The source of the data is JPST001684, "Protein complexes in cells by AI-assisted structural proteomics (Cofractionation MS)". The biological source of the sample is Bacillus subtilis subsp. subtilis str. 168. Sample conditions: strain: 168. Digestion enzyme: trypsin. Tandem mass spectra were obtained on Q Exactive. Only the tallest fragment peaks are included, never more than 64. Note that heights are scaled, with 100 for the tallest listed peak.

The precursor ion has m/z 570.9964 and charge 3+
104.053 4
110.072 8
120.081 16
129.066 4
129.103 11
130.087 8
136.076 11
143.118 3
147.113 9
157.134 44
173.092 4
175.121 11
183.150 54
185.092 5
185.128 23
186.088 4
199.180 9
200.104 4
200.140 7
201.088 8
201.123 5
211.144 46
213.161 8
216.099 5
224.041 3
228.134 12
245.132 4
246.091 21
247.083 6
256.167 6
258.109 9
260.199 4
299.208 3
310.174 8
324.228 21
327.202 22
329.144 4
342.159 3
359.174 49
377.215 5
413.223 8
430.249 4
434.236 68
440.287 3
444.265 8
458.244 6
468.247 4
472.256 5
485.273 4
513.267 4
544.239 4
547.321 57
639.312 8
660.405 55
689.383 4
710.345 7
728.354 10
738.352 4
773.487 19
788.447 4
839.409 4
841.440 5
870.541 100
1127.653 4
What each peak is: 175.121 y1 +R | 377.215 y3 +TT | 434.236 y4 +G | 547.321 y5 +I | 660.405 y6 +L | 773.487 y7 +L | 870.541 y8 +P | 185.128 b2 +AI | 256.167 b3 +A | 513.267 b6 +EGA | 728.354 b9 +ASG | 841.440 b10 +I | 710.345 b9-18 | 157.134 a2 | 485.273 a6 | 129.066 internal GA | 173.092 internal AE-28 | 183.150 internal IP-28 | 200.104 internal GAA | 201.088 internal AE | 211.144 internal IP | 216.099 internal ASG | 258.109 internal AEG | 324.228 internal IPL | 329.144 internal AEGA
Call: AIAEGAASGIPLLIGTTR (almost certain)
PTMs: none; Precursor error: -0.1 ppm; Explained intensity: 65%; Bond coverage: 11 of 17; Residues whose order the peaks leave open: A1-I2, E4-A6, A7-G9